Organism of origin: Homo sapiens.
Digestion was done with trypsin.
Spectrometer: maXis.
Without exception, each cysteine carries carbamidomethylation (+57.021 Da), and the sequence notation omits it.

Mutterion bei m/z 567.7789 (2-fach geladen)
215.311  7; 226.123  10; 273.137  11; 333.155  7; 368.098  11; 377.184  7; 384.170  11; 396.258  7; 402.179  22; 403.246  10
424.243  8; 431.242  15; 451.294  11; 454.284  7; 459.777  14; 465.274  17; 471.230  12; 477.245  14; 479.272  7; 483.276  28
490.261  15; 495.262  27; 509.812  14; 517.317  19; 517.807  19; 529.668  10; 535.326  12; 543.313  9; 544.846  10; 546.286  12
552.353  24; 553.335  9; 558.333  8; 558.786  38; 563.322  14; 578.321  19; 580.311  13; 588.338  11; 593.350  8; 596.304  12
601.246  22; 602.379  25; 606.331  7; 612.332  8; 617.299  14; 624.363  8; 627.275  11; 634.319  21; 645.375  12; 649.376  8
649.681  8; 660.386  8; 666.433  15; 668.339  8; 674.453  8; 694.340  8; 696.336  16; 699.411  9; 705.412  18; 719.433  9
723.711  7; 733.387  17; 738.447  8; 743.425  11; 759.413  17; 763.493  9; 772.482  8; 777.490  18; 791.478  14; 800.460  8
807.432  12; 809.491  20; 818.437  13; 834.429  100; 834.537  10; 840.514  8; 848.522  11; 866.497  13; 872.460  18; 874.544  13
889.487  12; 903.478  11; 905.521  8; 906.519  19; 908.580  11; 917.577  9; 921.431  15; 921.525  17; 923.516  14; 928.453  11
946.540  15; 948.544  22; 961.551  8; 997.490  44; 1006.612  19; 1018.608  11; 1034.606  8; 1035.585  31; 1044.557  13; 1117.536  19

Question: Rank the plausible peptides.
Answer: HYTVCIWR
How sure: confident

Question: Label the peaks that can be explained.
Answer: y4 at 634.32, y5 at 733.39, y6 at 834.43, y7 at 997.49, b3 at 402.18, b3-H2O at 384.17, a2 at 273.14

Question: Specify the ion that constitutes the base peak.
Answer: The peak at m/z 834.429 is y6: the last 6 residues (TVCIWR), charge 1+.

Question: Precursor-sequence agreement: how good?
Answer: From the calculated m/z, 567.7793, an error of -0.7 ppm follows.

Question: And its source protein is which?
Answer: Complement C4-A (C4A, P0C0L4), residues 1467 to 1474 (other genes whose proteins hold it: 1).